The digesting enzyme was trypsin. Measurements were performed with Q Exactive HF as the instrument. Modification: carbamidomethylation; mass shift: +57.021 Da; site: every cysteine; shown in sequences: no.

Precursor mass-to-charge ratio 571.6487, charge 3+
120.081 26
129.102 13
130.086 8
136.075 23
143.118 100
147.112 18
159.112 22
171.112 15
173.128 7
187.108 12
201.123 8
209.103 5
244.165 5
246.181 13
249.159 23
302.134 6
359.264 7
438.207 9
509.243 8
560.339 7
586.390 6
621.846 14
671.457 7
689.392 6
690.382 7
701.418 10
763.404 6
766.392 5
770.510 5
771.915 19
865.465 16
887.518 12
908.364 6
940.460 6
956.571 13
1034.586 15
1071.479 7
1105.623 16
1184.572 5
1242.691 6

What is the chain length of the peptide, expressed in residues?
The peptide has 16 residues.

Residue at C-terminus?
Lysine, written K.

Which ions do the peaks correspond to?
y1 (147.112) | y2 (246.181) | y3 (359.264) | y5 (586.390) | y6 (701.418) | y8 (887.518) | y9 (1034.586) | y10 (1105.623) | y11 (1242.691) | y11^2+ (621.846) | y14^2+ (771.915) | b2 (171.112) | y1-H2O (129.102) | y1-NH3 (130.086) | y14-NH3^2+ (763.404) | a2 (143.118) | int(SV-CO) (159.112) | int(SV) (187.108) | int(HA) (209.103) | int(SVD) (302.134) | int(NSVH) (438.207) | Imm-F (120.081)

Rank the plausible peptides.
GINSVHAFSVDNILVK
Reliability: confident, 99%
Runners-up: none

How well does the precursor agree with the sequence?
The error is -0.8 ppm, given a calculated m/z of 571.6492.

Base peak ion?
m/z 143.118 is a2: the first 2 residues (GI), charge 1+, minus CO.

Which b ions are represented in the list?
b2.

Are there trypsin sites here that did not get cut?
No missed cleavages.